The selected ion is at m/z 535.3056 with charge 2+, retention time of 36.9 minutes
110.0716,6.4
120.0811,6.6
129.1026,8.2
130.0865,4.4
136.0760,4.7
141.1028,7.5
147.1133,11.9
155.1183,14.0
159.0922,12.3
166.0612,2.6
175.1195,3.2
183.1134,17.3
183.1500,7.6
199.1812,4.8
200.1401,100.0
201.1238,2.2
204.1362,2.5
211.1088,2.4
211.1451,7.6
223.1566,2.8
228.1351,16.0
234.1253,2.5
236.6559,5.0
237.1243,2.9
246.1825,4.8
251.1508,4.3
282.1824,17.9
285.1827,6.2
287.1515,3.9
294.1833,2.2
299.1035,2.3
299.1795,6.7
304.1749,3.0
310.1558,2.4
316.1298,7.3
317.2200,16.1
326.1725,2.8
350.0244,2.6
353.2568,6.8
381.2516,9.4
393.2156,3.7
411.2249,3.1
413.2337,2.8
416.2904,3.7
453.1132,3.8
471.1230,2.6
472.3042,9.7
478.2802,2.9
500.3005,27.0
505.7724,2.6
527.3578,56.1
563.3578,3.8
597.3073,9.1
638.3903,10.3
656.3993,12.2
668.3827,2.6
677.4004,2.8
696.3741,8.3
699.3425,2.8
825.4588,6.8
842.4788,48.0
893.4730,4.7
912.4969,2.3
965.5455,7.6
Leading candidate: NIWEPLAVK [0.99]
Molecular formula: C51H80N12O13
Calculated monoisotopic mass: 1068.5968 Da
Bond coverage: 7 of 8
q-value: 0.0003
From protein: T-complex protein 1 subunit gamma (CCT3, P48605)
Protein positions: 493-501
Residues the ladder does not order: P5-L6
Fragment annotation:
110.0716,6.4 [?]
120.0811,6.6 [?]
129.1026,8.2 [y1-H2O]
130.0865,4.4 [y1-NH3]
136.0760,4.7 [?]
141.1028,7.5 [?]
147.1133,11.9 [y1]
155.1183,14.0 [?]
159.0922,12.3 [imm(W)]
166.0612,2.6 [?]
175.1195,3.2 [?]
183.1134,17.3 [?]
183.1500,7.6 [PL-CO internal]
199.1812,4.8 [?]
200.1401,100.0 [a2]
201.1238,2.2 [?]
204.1362,2.5 [?]
211.1088,2.4 [b2-NH3]
211.1451,7.6 [PL internal]
223.1566,2.8 [?]
228.1351,16.0 [b2]
234.1253,2.5 [?]
236.6559,5.0 [?]
237.1243,2.9 [?]
246.1825,4.8 [y2]
251.1508,4.3 [?]
282.1824,17.9 [PLA internal]
285.1827,6.2 [?]
287.1515,3.9 [?]
294.1833,2.2 [?]
299.1035,2.3 [?]
299.1795,6.7 [?]
304.1749,3.0 [?]
310.1558,2.4 [?]
316.1298,7.3 [WE internal]
317.2200,16.1 [y3]
326.1725,2.8 [?]
350.0244,2.6 [?]
353.2568,6.8 [?]
381.2516,9.4 [PLAV internal]
393.2156,3.7 [?]
411.2249,3.1 [EPLA internal]
413.2337,2.8 [y7-NH3++]
416.2904,3.7 [?]
453.1132,3.8 [?]
471.1230,2.6 [?]
472.3042,9.7 [?]
478.2802,2.9 [y8++]
500.3005,27.0 [?]
505.7724,2.6 [?]
527.3578,56.1 [y5]
563.3578,3.8 [?]
597.3073,9.1 [?]
638.3903,10.3 [y6-H2O]
656.3993,12.2 [y6]
668.3827,2.6 [?]
677.4004,2.8 [?]
696.3741,8.3 [?]
699.3425,2.8 [?]
825.4588,6.8 [y7-NH3]
842.4788,48.0 [y7]
893.4730,4.7 [?]
912.4969,2.3 [?]
965.5455,7.6 [?]

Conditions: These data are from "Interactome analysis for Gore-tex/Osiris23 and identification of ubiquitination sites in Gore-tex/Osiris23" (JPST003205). Organism: Drosophila melanogaster. S2 cells transfected with HA- or Flag-tagged Gox; RIPA lysis; immunoprecipitation with antibody magnetic beads; digestion; nanoLC C18 with LTQ-Orbitrap Velos Pro (CID, experiment 1) or Orbitrap Eclipse with Aurora column (HCD, experiments 2-3), data-dependent. Experimental condition: strain: Schneider 2 (S2) cells; material: cultured cells; medium: Sf-900II serum-free medium. The enzyme used for digestion was trypsin.